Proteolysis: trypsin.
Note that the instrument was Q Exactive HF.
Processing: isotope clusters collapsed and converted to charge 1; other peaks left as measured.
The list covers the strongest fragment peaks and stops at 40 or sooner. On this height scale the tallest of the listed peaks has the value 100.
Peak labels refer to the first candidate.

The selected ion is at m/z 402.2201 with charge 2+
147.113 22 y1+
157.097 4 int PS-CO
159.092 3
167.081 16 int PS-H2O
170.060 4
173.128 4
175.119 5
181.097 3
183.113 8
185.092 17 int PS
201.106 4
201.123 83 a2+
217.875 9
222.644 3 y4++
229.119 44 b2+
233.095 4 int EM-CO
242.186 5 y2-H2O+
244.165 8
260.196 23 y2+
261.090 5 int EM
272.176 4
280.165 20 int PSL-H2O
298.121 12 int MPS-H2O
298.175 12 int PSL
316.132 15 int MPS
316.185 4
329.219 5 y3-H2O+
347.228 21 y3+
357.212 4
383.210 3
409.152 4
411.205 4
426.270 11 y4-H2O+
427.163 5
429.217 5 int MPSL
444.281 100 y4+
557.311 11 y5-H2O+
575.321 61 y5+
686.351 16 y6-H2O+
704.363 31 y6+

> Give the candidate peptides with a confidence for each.
1. VEMPSLK - very strong